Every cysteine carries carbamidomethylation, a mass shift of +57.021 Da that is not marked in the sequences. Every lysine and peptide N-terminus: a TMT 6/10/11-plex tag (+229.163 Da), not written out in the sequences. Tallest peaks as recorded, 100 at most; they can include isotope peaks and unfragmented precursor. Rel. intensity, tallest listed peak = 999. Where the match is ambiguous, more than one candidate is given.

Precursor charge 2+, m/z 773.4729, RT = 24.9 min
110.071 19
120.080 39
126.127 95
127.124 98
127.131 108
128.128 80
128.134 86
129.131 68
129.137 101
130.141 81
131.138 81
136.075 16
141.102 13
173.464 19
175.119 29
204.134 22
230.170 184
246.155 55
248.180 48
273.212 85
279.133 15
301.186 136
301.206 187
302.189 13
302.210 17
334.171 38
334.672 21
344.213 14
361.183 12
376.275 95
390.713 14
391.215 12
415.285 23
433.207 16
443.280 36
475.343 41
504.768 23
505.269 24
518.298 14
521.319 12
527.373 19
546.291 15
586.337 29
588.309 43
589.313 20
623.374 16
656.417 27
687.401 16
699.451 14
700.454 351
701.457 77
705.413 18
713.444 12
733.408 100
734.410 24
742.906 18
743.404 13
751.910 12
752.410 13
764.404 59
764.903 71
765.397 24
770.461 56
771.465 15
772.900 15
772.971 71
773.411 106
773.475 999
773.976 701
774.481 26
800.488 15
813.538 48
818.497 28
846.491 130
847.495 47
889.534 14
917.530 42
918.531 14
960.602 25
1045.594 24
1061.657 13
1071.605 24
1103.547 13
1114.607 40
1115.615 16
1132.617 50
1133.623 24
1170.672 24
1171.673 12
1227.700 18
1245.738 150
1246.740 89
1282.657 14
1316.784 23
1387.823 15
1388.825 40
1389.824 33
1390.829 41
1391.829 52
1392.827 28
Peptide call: APSTFLPQVK (confident, 99%)
Modifications: only the fixed ones | Mass error: -1.3 ppm | From protein: Protein transport protein SEC31 (CTHT_0002660, G0RZE3)
Interpreted peaks: 773.475 is prec^2 | 773.976 is prec^2 isotope | 700.454 is y4 | 301.206 is b1 | 230.170 is cleaved tag | 1245.738 is y9 | 846.491 is b6 | 127.131 is reporter ion | 129.137 is reporter ion | 733.408 is b5 | 127.124 is reporter ion | 376.275 is y1 | 126.127 is reporter ion | 1246.740 is y9 isotope | 128.134 is reporter ion | 273.212 is a1 | 131.138 is reporter ion | 130.141 is reporter ion | 128.128 is reporter ion | 701.457 is y4 isotope | 129.131 is reporter ion | 813.538 is y5 | 847.495 is b6 isotope | 475.343 is y2 | 120.080 is immonium F | 586.337 is b4 | 818.497 is a6 | 774.481 is prec^2 2nd isotope | 960.602 is y6 | 1071.605 is b8 | 734.410 is b5 isotope | 1170.672 is b9 | 705.413 is a5 | 302.210 is b1 isotope | 623.374 is y9^2 | 433.207 is PSTF internal | 546.291 is PSTFL internal | 1061.657 is y7 | 1171.673 is b9 isotope

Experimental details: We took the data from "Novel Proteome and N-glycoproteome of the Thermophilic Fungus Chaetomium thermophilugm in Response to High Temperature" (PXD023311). The sample originates from Thermochaetoides thermophila. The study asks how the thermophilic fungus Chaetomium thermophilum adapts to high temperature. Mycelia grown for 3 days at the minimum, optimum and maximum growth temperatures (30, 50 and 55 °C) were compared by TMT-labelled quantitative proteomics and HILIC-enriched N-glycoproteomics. Mycelium ground in liquid nitrogen, phenol extraction, trypsin digestion, TMT-10plex labelling, high-pH reversed-phase fractionation; HILIC glycopeptide enrichment with PNGase F deglycosylation; nanoLC-MS/MS data-dependent acquisition on Orbitrap. The enzyme used for digestion was trypsin. The instrument was Q Exactive Plus, and the fragmentation method was HCD.